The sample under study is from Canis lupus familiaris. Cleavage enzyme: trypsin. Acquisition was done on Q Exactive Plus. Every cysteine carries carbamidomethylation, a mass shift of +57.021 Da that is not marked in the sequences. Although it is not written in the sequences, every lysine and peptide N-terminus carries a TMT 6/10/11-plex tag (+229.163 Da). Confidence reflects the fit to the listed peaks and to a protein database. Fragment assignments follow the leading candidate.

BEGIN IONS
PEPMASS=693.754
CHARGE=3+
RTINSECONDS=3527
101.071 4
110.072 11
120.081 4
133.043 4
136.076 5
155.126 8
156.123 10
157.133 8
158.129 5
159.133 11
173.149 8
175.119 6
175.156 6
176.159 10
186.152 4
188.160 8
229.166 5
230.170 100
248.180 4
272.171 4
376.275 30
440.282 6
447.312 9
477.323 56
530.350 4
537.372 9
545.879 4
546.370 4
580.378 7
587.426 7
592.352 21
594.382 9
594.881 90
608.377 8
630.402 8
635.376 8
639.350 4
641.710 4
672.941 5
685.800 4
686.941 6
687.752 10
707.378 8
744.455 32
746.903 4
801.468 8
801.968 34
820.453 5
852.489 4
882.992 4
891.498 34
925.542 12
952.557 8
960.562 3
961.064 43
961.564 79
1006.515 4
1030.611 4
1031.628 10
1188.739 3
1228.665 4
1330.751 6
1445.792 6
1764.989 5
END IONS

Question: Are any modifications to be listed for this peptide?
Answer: Yes, the peptide has deamidation on N7.

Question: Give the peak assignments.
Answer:
* 230.170 = tag ion
* 376.275 = y1
* 477.323 = y2
* 537.372 = b3²⁺
* 587.426 = b1
* 592.352 = y3
* 594.881 = b4²⁺
* 630.402 = b5²⁺
* 686.941 = b6²⁺
* 687.752 = p-H2O³⁺
* 707.378 = y4
* 744.455 = b7²⁺
* 801.968 = b8²⁺
* 820.453 = y5
* 852.489 = b9²⁺
* 891.498 = y6
* 1006.515 = y7
* 1188.739 = b4

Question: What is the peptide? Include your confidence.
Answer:
1. KKEDALN(deam)DTK (secure, 99%)

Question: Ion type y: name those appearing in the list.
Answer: y1, y2, y3, y4, y5, y6 and y7.